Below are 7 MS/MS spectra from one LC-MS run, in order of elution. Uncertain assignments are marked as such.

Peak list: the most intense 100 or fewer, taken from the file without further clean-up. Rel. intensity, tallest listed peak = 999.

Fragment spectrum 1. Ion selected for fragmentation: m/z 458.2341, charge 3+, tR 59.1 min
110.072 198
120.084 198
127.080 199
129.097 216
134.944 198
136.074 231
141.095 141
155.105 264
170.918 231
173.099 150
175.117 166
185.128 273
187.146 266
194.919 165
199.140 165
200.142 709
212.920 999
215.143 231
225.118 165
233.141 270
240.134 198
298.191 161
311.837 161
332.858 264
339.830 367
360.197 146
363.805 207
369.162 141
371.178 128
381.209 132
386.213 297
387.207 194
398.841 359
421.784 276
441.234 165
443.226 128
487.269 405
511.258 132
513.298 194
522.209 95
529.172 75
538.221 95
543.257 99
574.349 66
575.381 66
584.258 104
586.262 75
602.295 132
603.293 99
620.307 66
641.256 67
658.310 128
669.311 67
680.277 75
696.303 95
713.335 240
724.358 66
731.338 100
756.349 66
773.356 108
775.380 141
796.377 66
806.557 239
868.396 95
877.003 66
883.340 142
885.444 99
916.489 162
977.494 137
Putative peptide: NLLFGPEDTPNR
Est. probability: 90%
Backbone bonds with an ion: 5 of 11
Residues the ladder does not order: N1-P6, P10-N11
Assigned peaks:
- Imm-F, 120.084
- y1, 175.117
- a2, 200.142
- y3, 386.213
- y4, 487.269
- y5, 602.295
- y6-H2O, 713.335
- y6, 731.338
- y8-NH3, 868.396

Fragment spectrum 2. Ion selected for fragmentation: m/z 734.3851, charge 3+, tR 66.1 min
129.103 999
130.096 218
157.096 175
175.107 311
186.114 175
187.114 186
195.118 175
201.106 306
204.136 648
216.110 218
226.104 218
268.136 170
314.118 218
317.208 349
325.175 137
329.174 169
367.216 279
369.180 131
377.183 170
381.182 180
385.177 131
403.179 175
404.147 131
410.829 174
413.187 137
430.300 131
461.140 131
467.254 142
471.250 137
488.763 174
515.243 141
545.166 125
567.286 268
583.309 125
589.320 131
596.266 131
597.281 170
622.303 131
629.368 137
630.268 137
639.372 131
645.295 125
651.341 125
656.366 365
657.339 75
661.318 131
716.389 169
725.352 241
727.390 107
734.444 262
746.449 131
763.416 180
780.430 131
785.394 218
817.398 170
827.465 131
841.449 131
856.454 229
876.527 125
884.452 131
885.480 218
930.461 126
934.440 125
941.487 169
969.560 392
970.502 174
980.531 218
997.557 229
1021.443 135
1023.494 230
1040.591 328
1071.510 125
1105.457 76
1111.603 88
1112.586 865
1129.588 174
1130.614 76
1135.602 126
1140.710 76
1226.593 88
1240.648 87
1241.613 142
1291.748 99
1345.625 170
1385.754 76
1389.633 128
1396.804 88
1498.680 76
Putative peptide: GNTNLREVLDKAESDEIIGK
Est. probability: 90%
Backbone bonds with an ion: 8 of 19
Residues the ladder does not order: G1-E7, E13-E16, G19-K20
Assigned peaks:
- y1-H2O, 129.103
- y2, 204.136
- y6-NH3²⁺, 329.174
- y4, 430.300
- b12²⁺, 656.366
- y6-NH3, 657.339
- b7, 785.394
- b8, 884.452
- b17-NH3²⁺, 934.440
- a9, 969.560
- b9-NH3, 980.531
- b9, 997.557
- b10, 1112.586
- b11, 1240.648

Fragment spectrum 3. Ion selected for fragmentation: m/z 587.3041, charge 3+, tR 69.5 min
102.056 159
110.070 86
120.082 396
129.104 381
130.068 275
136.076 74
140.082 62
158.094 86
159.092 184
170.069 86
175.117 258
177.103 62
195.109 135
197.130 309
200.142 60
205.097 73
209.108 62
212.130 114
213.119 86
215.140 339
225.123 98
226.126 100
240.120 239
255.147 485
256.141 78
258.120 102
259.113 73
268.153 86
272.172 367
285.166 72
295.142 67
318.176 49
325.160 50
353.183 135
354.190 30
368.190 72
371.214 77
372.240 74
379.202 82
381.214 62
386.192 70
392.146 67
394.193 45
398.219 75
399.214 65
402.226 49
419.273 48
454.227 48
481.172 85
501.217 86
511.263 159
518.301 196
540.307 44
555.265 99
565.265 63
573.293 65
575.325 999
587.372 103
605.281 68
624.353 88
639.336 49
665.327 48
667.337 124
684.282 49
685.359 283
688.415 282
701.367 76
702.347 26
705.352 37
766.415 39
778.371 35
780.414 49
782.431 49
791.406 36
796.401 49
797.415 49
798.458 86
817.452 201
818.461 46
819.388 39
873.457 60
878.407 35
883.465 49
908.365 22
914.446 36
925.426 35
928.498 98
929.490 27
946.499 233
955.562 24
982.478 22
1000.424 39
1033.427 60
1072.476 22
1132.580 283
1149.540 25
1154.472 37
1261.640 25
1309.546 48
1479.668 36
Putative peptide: ELQEKWEEIGFVPR
Est. probability: 99%
Backbone bonds with an ion: 8 of 13
Residues the ladder does not order: E1-K5, F11-V12
Assigned peaks:
- a1, 102.056
- Imm-F, 120.082
- y1-NH3, 158.094
- Imm-W, 159.092
- y1, 175.117
- GF-CO internal, 177.103
- GF internal, 205.097
- a2, 215.140
- b2-H2O, 225.123
- y2-NH3, 255.147
- y2, 272.172
- b3-H2O, 353.183
- y4, 518.301
- y5, 575.325
- y6, 688.415
- b6-H2O, 796.401
- y7, 817.452
- y7 iso1, 818.461
- b7-H2O, 925.426
- y8-H2O, 928.498
- y8-NH3, 929.490
- y8, 946.499
- b8, 1072.476
- y9, 1132.580

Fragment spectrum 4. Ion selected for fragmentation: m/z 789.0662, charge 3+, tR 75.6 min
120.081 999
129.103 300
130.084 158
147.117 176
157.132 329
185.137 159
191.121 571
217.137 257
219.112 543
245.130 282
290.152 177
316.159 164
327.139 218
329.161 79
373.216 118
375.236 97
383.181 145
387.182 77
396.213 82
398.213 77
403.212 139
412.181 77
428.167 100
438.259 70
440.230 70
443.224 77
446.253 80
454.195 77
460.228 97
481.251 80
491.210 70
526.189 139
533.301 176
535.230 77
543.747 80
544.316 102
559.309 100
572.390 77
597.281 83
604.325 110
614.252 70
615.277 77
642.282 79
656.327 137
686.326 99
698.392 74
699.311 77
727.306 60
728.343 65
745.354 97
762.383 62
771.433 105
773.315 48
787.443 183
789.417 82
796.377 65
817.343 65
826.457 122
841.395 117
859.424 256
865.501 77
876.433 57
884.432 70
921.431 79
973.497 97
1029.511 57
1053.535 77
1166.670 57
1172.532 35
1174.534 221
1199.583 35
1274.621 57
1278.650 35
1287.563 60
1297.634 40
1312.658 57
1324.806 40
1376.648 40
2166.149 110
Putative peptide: FAAIMDAPFKVSDLPNDTDAVK
Est. probability: 60%
Assigned peaks:
- Imm-F, 120.081
- y1-H2O, 129.103
- y1-NH3, 130.084
- y1, 147.117
- a2, 191.121
- b2, 219.112
- b3, 290.152
- y6-NH3²⁺, 316.159
- y5, 533.301
- y7-NH3, 745.354
- y7, 762.383
- y8-H2O, 841.395
- y8, 859.424
- y19-H2O²⁺, 1029.511
- b12, 1278.650
- b13-NH3, 1376.648

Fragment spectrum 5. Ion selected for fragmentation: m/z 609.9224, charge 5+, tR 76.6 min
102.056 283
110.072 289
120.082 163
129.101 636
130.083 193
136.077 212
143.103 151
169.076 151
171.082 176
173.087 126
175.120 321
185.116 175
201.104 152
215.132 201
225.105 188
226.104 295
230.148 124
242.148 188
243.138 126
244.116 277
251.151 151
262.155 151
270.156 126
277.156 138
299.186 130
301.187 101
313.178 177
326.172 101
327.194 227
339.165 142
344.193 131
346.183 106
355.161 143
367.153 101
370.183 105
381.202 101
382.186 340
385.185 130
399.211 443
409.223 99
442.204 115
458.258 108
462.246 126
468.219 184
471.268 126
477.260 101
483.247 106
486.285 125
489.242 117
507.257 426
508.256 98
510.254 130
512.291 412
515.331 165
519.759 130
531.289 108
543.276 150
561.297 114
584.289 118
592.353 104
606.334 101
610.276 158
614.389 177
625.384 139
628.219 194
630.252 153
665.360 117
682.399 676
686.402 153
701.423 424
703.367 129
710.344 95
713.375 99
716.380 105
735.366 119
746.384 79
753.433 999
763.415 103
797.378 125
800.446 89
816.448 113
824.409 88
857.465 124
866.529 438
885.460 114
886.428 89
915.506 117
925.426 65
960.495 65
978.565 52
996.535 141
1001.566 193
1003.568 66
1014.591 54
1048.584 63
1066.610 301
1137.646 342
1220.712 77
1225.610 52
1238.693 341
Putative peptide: TNKYLVEGSENELTTKTAAELAGLIHSR
Est. probability: 90%
Backbone bonds with an ion: 13 of 27
Residues the ladder does not order: T1-K3, L5-K16, A19-E20
Assigned peaks:
- Imm-E, 102.056
- Imm-H, 110.072
- Imm-Y, 136.077
- y1, 175.120
- y2, 262.155
- KTA internal, 301.187
- b3, 344.193
- y3-H2O, 381.202
- y3-NH3, 382.186
- y3, 399.211
- b4-H2O, 489.242
- b4, 507.257
- b4 iso1, 508.256
- y4, 512.291
- p-H2O⁵⁺, 606.334
- y5, 625.384
- y6-NH3, 665.360
- y6, 682.399
- y7, 753.433
- y8, 866.529
- y10-H2O, 1048.584
- y10, 1066.610
- y11, 1137.646
- y12, 1238.693

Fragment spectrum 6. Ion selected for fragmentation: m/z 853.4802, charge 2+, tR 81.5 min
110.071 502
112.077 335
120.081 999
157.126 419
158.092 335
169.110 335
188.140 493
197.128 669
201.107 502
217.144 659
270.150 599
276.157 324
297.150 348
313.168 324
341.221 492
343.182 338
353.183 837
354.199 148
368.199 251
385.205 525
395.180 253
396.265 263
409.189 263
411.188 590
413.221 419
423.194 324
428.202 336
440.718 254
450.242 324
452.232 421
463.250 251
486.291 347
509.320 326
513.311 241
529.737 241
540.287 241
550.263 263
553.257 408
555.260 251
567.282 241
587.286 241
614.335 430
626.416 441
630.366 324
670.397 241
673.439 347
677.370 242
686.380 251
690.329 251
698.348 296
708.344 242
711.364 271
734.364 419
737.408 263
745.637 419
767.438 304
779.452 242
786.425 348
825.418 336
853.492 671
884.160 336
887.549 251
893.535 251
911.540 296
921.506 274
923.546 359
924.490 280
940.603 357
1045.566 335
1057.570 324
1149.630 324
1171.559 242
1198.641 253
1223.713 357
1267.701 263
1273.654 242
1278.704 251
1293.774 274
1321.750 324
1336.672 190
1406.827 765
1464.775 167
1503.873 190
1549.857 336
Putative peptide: [Gln->pyro-Glu]-QIQLGIERVEATLPR
Est. probability: 90%
Backbone bonds with an ion: 4 of 14
Residues the ladder does not order: Q1-Q3, L4-R8, A11-R15
Assigned peaks:
- y1-NH3, 158.092
- a2, 197.128
- b3, 353.183
- y6, 686.380
- y7-H2O, 767.438
- b8, 921.506
- y8-H2O, 923.546
- b10, 1149.630

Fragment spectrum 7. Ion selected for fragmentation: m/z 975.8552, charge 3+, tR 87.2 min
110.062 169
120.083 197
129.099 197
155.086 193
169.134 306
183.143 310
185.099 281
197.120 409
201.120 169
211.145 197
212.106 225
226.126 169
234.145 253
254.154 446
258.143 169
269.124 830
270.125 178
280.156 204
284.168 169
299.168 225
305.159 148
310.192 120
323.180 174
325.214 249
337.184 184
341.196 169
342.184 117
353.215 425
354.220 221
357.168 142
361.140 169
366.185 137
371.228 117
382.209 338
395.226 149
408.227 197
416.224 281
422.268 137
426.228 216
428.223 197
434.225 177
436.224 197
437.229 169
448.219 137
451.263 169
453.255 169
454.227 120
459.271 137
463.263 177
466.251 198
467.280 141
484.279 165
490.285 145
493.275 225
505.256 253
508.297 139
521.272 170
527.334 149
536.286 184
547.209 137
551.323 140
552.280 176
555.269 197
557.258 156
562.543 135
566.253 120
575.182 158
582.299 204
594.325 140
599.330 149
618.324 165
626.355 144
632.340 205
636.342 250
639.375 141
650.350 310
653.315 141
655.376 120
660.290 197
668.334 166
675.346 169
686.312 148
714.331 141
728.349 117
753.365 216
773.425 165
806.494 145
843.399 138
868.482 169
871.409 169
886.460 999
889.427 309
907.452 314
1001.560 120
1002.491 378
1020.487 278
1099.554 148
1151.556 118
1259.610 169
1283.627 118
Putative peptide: QTLTGSDFGLPISPVGVSAVLPGNIAEASK
Est. probability: 60%
Assigned peaks:
- Imm-F, 120.083
- b2-H2O, 212.106
- y2, 234.145
- b4-H2O, 426.228
- y4, 434.225
- y5, 505.256
- b7-NH3, 686.312
- y9, 886.460
- y21-NH3²⁺, 1001.560
- b10-H2O, 1002.491
- b10, 1020.487
- b11-H2O, 1099.554

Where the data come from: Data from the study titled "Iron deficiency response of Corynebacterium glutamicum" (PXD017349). This sample is of Corynebacterium glutamicum ATCC 13032 origin. Protein digestion was performed with trypsin. Instrument: TripleTOF 6600.